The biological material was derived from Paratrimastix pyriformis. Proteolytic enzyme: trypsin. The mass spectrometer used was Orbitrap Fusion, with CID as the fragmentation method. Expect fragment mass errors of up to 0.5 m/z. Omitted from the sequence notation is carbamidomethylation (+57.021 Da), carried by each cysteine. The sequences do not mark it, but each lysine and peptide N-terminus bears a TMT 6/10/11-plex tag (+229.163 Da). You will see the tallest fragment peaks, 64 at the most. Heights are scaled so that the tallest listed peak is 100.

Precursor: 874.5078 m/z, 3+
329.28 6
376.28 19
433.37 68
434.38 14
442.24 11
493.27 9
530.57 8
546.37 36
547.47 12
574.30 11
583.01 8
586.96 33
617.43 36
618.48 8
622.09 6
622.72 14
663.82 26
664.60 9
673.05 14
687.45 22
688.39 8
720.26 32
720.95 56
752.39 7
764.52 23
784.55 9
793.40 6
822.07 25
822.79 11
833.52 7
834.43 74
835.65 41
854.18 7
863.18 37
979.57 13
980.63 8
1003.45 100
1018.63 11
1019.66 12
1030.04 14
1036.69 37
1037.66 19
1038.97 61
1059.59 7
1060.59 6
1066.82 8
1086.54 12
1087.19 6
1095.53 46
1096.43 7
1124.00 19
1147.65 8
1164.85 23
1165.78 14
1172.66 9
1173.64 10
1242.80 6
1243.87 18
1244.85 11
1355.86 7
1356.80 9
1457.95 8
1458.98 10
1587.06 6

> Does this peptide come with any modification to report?
No, none to report.

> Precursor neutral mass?
Taking the proton mass 1.00728 off the m/z and then multiplying by 3 gives 2620.502 Da.

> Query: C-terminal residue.
K, lysine.

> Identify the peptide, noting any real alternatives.
TGSVLFPQIATLQGTNFALGK (99%)

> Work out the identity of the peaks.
[(376.28, "y(1)+"), (433.37, "y(2)+"), (434.38, "y(2)+ iso1"), (530.57, "b(8)++"), (546.37, "y(3)+"), (547.47, "y(3)+ iso1"), (574.30, "b(4)+"), (583.01, "y(9)++"), (586.96, "b(9)++"), (617.43, "y(4)+"), (618.48, "y(4)+ iso1"), (622.72, "b(10)++"), (663.82, "b(11)-H2O++"), (673.05, "b(11)++"), (687.45, "b(5)+"), (688.39, "b(5)+ iso1"), (764.52, "y(5)+"), (784.55, "b(13)-H2O++"), (793.40, "b(13)++"), (822.07, "b(14)++"), (834.43, "b(6)+"), (979.57, "y(7)+"), (980.63, "y(7)+ iso1"), (1003.45, "b(17)++"), (1018.63, "y(8)-H2O+"), (1019.66, "y(8)-NH3+"), (1036.69, "y(8)+"), (1037.66, "y(8)+ iso1"), (1038.97, "b(18)++"), (1059.59, "b(8)+"), (1095.53, "b(19)++"), (1124.00, "b(20)++"), (1147.65, "y(9)-NH3+"), (1164.85, "y(9)+"), (1165.78, "y(9)+ iso1"), (1172.66, "b(9)+"), (1243.87, "b(10)+"), (1244.85, "b(10)+ iso1"), (1457.95, "b(12)+")]

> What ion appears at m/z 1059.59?
The ion b(8)+ gives the peak at m/z 1059.59; it corresponds to the first 8 residues (TGSVLFPQ), charge 1+.